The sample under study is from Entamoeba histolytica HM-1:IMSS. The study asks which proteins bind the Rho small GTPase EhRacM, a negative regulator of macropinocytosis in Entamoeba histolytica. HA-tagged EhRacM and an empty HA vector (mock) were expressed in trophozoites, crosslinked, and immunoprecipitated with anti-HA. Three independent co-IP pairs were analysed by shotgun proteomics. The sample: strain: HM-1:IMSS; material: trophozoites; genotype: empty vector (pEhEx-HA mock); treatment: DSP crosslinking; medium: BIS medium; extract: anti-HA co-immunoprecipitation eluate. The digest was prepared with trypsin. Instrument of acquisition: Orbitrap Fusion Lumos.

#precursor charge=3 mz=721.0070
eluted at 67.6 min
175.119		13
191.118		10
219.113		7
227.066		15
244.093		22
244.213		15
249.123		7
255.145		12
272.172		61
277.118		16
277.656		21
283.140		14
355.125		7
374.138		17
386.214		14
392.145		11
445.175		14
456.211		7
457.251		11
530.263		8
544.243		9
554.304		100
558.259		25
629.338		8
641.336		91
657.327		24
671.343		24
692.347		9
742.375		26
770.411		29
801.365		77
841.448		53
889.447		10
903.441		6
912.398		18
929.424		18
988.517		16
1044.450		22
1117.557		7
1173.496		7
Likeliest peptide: VPEM[+15.9949]ALLAFEDQC[+57.0215]SPANPR (secure)
Modifications: oxidation on M4 and carbamidomethylation on C13
Molecular formula: C92H145N25O31S2
Explained intensity: 88%
Backbone bonds with an ion: 14 of 18
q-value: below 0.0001
Order not shown by the fragments: V1-A5
Interpreted peaks: 554.304 y5+, 641.336 y6+, 801.365 y7+, 272.172 y2+, 841.448 b8+, 770.411 b7+, 558.259 internal-PEM[+15.9949]AL, 671.343 internal-PEM[+15.9949]ALL, 657.327 b6+, 244.093 internal-DQ, 1044.450 y9+, 277.656 y5++, 912.398 y8-NH3+, 929.424 y8+, 374.138 internal-PEM[+15.9949], 277.118 internal-FE, 988.517 b9+, 386.214 y3+, 445.175 internal-PEM[+15.9949]A, 283.140 internal-PAN, 175.119 y1+, 255.145 y2-NH3+, 392.145 internal-FED, 457.251 y4+, 191.118 internal-AF-CO, 544.243 b5+, 1117.557 b10+, 219.113 internal-AF, 249.123 internal-FE-CO, 1173.496 y10+, 456.211 y8-H2O++